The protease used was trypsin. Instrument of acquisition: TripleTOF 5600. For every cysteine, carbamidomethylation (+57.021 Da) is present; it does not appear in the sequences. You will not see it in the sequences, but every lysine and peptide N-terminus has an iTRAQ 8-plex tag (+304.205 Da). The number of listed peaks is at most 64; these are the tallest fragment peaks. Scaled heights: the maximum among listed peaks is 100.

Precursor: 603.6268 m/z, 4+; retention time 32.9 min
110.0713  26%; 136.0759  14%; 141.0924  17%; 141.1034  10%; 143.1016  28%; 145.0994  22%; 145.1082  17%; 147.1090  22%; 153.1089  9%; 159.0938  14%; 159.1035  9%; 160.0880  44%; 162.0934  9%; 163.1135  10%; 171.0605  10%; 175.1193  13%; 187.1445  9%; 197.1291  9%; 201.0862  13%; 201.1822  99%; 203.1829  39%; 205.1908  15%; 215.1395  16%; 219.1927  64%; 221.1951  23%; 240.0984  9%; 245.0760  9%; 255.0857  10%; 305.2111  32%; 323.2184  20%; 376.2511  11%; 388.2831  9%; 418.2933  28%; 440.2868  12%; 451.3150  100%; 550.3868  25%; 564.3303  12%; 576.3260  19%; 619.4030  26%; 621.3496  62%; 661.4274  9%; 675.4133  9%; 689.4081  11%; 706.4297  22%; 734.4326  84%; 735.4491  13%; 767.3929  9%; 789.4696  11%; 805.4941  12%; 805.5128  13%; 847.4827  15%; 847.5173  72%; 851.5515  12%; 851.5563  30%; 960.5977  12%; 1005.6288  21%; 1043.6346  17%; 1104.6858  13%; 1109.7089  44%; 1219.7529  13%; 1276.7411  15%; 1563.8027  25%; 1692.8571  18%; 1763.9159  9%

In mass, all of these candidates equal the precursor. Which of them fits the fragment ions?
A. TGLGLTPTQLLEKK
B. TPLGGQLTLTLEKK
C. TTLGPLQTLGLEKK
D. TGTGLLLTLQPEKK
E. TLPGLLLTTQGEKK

The answer is D.

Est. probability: 99%
Fragment assignments: 451.3150 -> y1, 1109.7089 -> y4, 564.3303 -> b3, 621.3496 -> b4, 734.4326 -> b5, 847.5173 -> b6, 960.5977 -> b7, 1219.7529 -> y5-H2O, 1043.6346 -> b8-H2O, 305.2111 -> intact tag